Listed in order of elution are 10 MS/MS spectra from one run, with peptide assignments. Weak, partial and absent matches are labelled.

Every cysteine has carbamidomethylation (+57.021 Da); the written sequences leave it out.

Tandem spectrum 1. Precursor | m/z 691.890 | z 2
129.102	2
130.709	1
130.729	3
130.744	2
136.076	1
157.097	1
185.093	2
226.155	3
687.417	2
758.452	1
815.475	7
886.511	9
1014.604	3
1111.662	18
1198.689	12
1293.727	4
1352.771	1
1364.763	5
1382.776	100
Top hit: SPSPKAGAATGRIVA (prob. 99%)
Annotation: a2 at 157.10, b2 at 185.09, y7 at 687.42, y8 at 758.45, y9 at 815.48, y10 at 886.51, y11 at 1014.60, y12 at 1111.66, y13 at 1198.69, b14 at 1293.73, p at 1382.78

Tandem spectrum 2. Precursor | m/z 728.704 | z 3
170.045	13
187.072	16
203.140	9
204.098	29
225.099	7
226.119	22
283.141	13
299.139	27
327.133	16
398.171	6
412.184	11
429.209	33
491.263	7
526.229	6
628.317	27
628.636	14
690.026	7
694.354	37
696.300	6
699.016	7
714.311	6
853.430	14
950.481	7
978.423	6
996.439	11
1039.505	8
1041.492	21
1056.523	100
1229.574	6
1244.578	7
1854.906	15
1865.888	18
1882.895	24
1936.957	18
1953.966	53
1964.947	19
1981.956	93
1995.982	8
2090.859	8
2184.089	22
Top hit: SHQKRTPDFHDKYGNAVLA (prob. 60%)
Annotation: y2 at 203.14, b2 at 225.10, b8 at 950.48, b18-17^2 at 1039.51, a16 at 1854.91, b16-17 at 1865.89, b16 at 1882.90, a17 at 1953.97, b17-17 at 1964.95, b17 at 1981.96, p at 2184.09
Probable second peptide in the scan: YYAQTSPQGMPQHPPAPQGQ/3 at m/z 728.34, with y2 at 204.10, b2 at 327.13, b3 at 398.17, y4 at 429.21, b4 at 526.23, y7 at 694.35, b6 at 714.31, b9 at 996.44, y10 at 1056.52, y12 at 1244.58

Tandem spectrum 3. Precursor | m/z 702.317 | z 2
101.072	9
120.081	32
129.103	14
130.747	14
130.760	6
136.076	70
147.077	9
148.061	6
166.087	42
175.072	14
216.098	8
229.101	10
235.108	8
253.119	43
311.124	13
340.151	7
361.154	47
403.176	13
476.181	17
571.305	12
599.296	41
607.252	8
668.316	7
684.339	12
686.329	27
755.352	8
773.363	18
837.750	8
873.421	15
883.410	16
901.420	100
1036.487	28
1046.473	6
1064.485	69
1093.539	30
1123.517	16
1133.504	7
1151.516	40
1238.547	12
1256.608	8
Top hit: MRDPVSSQYSSF (prob. 99%)
Annotation: immonium Q at 101.07, immonium F at 120.08, immonium Y at 136.08, SS-28 internal at 147.08, y1 at 166.09, SS internal at 175.07, SQ internal at 216.10, y2-18 at 235.11, y2 at 253.12, y3 at 340.15, b3 at 403.18, a5 at 571.31, b5 at 599.30, b6-18 at 668.32, b6 at 686.33, b7-18 at 755.35, b7 at 773.36, a8 at 873.42, b8-18 at 883.41, b8 at 901.42, a9 at 1036.49, b9-18 at 1046.47, b9 at 1064.49, a10 at 1123.52, b10-18 at 1133.50, b10 at 1151.52, b11 at 1238.55

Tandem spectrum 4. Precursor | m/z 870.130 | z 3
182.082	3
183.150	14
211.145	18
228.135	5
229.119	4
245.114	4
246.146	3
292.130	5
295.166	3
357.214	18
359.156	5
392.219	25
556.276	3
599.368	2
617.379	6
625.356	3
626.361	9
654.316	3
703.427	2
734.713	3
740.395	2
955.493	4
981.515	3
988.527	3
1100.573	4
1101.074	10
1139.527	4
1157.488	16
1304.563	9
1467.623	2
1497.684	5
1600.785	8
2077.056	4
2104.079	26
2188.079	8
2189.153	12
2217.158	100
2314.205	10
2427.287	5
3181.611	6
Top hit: FKNKVPEKQKLFQEDDEIPLY (prob. 90%)
Annotation: y1 at 182.08, IP-28 internal at 183.15, IP internal at 211.15, y2 at 295.17, y3 at 392.22, b5-18 at 599.37, b5 at 617.38, y18^3 at 740.40, b18-17^2 at 1100.57, y18-18^2 at 1101.07, b17 at 2104.08, a18 at 2189.15, b18 at 2217.16, b19 at 2314.21, b20 at 2427.29

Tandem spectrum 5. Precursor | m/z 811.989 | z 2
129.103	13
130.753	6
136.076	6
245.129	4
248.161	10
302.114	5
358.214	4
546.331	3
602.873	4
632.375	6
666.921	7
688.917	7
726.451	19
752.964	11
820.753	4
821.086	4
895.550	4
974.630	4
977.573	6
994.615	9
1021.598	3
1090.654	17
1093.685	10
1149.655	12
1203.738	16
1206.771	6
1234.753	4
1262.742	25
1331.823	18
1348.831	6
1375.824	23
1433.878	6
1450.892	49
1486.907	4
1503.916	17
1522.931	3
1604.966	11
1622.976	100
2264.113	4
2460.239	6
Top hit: ATPFLVVRHQLLKT (prob. 99%)
Annotation: y2 at 248.16, PFL internal at 358.21, y7 at 895.55, y8 at 994.62, b9 at 1021.60, y9 at 1093.69, b10 at 1149.66, y10 at 1206.77, a11 at 1234.75, b11 at 1262.74, b12 at 1375.82, y12-17 at 1433.88, y12 at 1450.89, b13 at 1503.92, p at 1622.98

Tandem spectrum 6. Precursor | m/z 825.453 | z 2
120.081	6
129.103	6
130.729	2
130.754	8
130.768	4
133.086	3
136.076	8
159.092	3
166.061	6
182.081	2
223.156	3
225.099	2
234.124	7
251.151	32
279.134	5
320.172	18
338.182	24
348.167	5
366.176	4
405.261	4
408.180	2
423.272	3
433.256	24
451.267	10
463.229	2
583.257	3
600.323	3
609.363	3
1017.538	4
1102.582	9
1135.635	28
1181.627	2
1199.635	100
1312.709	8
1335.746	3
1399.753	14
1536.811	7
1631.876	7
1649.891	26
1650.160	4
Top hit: IHSLPPEGKLGIM[Oxidation]EL (prob. 90%)
Annotation: a2 at 223.16, HS internal at 225.10, b2 at 251.15, b3-18 at 320.17, b3 at 338.18, y3 at 408.18, a4 at 423.27, b4-18 at 433.26, b4 at 451.27, y11^2 at 600.32, y10 at 1102.58, y11-64 at 1135.64, y11-18 at 1181.63, y11 at 1199.64, y12 at 1312.71, y13-64 at 1335.75, y13 at 1399.75, y14 at 1536.81, p at 1649.89

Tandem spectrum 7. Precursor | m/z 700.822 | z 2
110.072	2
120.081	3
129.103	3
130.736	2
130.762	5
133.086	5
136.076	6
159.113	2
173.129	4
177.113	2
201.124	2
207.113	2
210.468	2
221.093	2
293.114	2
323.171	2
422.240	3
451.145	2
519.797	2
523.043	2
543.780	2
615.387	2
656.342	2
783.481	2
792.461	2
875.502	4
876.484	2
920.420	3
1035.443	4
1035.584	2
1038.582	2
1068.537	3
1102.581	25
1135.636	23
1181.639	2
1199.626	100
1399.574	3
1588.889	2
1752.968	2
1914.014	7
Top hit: AYPPQVYGYDDL (prob. 60%)
Annotation: immonium Y at 136.08, a2 at 207.11, b6 at 656.34

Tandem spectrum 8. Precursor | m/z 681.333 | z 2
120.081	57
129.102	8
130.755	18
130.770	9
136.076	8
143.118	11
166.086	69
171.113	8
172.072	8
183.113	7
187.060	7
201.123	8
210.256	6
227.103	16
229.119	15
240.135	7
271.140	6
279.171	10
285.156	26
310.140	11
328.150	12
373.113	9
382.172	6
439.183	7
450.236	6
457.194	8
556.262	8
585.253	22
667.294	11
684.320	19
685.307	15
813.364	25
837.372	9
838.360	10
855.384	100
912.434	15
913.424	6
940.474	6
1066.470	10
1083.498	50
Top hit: LDPETEQVNGLF (prob. 99%)
Annotation: immonium F at 120.08, GL-28 internal at 143.12, y1 at 166.09, GL internal at 171.11, NG internal at 172.07, a2 at 201.12, PE internal at 227.10, b2 at 229.12, VNG internal at 271.14, y2 at 279.17, NGL internal at 285.16, PET-18 internal at 310.14, PET internal at 328.15, y4 at 450.24, PETE internal at 457.19, b5 at 556.26, PETEQ internal at 585.25, b6-18 at 667.29, PETEQV internal at 684.32, b6 at 685.31, b7 at 813.36, b8 at 912.43, b10-17 at 1066.47, b10 at 1083.50

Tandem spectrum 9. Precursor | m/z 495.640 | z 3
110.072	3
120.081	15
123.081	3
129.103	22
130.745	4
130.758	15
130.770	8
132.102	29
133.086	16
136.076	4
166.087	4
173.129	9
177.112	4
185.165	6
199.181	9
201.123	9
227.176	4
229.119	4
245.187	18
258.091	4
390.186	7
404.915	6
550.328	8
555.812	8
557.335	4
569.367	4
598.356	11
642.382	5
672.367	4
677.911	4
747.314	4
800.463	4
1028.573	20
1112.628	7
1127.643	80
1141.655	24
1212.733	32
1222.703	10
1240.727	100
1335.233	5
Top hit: KNDKSVKDLVILL (prob. 99%)
Annotation: y1 at 132.10, DL-28 internal at 201.12, y2-18 at 227.18, DL internal at 229.12, y2 at 245.19, b10-17^2 at 555.81, b6 at 672.37, b7 at 800.46, b9 at 1028.57, b10 at 1127.64, a11 at 1212.73, b11 at 1240.73

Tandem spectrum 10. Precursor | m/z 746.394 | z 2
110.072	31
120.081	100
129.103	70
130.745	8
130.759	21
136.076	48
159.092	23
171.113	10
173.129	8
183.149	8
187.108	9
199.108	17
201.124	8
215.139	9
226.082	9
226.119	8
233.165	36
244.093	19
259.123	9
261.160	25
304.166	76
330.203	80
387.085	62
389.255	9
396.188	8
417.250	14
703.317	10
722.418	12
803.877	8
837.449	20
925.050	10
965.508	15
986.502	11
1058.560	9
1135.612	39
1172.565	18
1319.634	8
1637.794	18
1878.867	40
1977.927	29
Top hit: ENIGLQDSLLSRF (prob. 90%)
Annotation: immonium F at 120.08, b2-18 at 226.08, b2 at 244.09, b4-18 at 396.19, y6 at 722.42, y7 at 837.45, y8 at 965.51, y10 at 1135.61

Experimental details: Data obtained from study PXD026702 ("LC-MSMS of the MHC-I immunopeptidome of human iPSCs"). Sample source (organism): Homo sapiens. Conditions of this sample: strain: Fibro-iPSC; material: cells; treatment: untreated; extract: MHC class I immunoprecipitation (W6/32). Keep in mind that nobody digested this sample with a protease before measuring it. Data acquired on Q Exactive HF.